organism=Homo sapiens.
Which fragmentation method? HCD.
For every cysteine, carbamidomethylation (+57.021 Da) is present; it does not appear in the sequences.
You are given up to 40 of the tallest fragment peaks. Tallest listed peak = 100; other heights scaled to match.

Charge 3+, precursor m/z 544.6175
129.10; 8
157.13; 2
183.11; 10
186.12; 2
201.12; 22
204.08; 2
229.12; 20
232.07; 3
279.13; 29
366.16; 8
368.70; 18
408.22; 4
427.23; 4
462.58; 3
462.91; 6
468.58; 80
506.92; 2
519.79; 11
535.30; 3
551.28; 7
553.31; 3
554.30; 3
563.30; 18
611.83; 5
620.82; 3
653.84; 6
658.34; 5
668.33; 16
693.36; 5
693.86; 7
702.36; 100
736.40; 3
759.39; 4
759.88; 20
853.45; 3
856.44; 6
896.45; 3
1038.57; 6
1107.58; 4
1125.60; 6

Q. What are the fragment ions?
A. 186.12 = int GK, 201.12 = a2, 229.12 = b2, 279.13 = y2, 366.16 = y3, 368.70 = y7²⁺, 468.58 = y13³⁺, 506.92 = y14³⁺, 551.28 = y5, 553.31 = int PGRIE, 653.84 = y12²⁺, 668.33 = int PGRIED, 693.36 = y13-H2O²⁺, 693.86 = y13-H2O²⁺ 13C, 702.36 = y13²⁺, 736.40 = y7, 759.88 = y14²⁺, 896.45 = b8

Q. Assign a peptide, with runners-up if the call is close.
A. LDPGRIEDGKGKSPY [very strong, 99%]